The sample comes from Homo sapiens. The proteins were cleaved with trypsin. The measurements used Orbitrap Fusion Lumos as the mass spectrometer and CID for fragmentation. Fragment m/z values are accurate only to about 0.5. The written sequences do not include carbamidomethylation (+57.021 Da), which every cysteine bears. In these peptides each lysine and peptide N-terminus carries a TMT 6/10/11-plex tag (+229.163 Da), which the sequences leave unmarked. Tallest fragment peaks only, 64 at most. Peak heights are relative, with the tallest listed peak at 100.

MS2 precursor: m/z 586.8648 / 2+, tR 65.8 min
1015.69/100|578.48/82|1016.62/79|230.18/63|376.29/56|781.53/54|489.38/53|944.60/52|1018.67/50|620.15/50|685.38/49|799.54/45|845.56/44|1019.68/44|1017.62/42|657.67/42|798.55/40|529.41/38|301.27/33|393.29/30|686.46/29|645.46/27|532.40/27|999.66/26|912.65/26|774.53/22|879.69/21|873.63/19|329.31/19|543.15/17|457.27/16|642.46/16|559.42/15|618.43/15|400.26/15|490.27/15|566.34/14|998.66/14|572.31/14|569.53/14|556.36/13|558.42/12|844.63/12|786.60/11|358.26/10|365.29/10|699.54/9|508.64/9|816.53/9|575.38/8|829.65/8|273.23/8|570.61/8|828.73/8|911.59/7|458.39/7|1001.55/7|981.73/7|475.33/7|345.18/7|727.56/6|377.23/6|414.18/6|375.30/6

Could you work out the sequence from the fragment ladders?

The precursor sits at m/z 586.8648 with charge 2+, so the neutral mass is 1171.715 Da.

b ladder (N-terminus first), start = proton (1.007):
b1 329.31: +328.30 = V with the terminal +229.16
b2 457.27: +127.96 = Q
b4 685.38: +228.11 = a gap that could be D + L/I, or E + V, or M + P, or N + N
b5 798.55: +113.17 = L/I
b6 911.59: +113.04 = L/I
b7 998.66: +87.07 = S
Step from the final b ion to the whole peptide (MH+ - H2O): 156.05 = R

Reading, N- to C-terminus: VQ<gap 228.11>LLSR (unresolved stretches are given as masses). Read L as L or I.

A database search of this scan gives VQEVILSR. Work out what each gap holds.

The gap of 228.11 is EV, calculated 228.111.
The whole peptide comes to 1171.713 Da, against 1171.715 measured.

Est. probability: 0.90
Peak labels:
- a1, 301.27
- b1, 329.31
- y3-NH3, 358.26
- y3, 375.30
- b2, 457.27
- a3, 558.42
- b4, 685.38
- b5, 798.55
- y7, 844.63
- b6, 911.59
- b7-NH3, 981.73
- b7, 998.66